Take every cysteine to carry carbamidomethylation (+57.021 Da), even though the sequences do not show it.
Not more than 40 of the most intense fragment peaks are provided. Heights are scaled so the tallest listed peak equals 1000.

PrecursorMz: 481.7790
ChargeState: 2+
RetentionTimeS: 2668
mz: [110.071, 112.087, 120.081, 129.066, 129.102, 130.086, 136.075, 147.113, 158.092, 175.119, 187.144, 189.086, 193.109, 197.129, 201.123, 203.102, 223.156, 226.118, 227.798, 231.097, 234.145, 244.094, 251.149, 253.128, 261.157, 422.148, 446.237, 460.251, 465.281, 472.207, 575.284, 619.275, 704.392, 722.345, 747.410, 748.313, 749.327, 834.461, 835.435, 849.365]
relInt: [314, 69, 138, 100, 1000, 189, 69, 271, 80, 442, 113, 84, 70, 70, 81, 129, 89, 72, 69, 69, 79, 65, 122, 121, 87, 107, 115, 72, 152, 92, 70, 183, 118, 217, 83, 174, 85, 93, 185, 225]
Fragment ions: 147.113 -> y1; 234.145 -> y2; 747.410 -> y7; 834.461 -> y8; 129.102 -> y1-H2O; 130.086 -> y1-NH3
Candidate peptides: {"KSEIASLSK": 0.75, "KSLEETKK": 0.15}
Observed mass: 961.543 Da

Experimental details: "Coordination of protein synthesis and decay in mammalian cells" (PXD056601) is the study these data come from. Species sampled: Mus musculus. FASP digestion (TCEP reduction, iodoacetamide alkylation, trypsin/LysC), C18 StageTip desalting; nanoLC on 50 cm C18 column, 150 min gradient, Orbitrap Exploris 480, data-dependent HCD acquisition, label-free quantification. Proteolysis was carried out with trypsin. The fragmentation method was HCD, and the measurements were made on Orbitrap Exploris 480.